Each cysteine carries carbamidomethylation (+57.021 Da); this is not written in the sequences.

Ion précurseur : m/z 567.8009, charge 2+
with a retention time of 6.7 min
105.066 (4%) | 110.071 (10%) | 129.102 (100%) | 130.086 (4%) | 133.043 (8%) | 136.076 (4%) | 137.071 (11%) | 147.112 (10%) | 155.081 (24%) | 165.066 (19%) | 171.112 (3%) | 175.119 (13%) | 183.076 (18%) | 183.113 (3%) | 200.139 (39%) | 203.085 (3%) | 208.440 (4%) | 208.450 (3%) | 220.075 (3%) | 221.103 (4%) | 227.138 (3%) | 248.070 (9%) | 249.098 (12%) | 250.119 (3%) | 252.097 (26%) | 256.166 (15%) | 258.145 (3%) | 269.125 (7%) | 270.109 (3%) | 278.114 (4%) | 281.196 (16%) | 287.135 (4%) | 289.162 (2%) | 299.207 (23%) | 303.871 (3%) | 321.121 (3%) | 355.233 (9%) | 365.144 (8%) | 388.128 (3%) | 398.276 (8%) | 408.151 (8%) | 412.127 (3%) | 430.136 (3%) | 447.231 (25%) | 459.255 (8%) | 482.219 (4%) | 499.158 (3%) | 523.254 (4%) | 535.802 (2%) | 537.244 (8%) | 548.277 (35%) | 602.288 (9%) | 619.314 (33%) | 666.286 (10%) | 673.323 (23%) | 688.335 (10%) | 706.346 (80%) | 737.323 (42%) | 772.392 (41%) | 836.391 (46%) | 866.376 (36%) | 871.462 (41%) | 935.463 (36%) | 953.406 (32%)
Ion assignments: y1 (175.119), y4 (537.244), y5 (666.286), y6 (737.323), y7 (836.391), y8 (935.463), b2 (200.139), b3 (299.207), b4 (398.276), y5-CH4SO (602.288), y6-CH4SO (673.323), y7-CH4SO (772.392), y8-CH4SO (871.462), b2-NH3 (183.113), b3-H2O (281.196), p-CH4SO^2 (535.802)
Shortlist: {"AKVVAEQM(+15.99)SR": 0.99}
Formula: C46H83N15O16S
Backbone bonds with an ion: 6 of 9
From protein: Microtubule-actin cross-linking factor 1, isoforms 1/2/3/4/5 (MACF1, Q9UPN3)
Location: 1224-1233
Species: Homo sapiens
Precursor neutral mass: 1133.587 Da
Residues the ladder does not order: A1-K2, Q7-S9

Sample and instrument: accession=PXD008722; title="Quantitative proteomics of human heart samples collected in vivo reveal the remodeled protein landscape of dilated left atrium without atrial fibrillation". The sample was prepared from Homo sapiens. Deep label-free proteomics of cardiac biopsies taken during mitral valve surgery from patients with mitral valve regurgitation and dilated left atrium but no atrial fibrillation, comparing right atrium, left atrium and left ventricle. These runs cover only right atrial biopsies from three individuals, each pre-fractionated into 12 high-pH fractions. Sample conditions: material: right atrium biopsy; clinical group: mitral valve regurgitation; fraction: 11. Digestion was done with trypsin. Fragmentation by HCD; spectra measured on Q Exactive.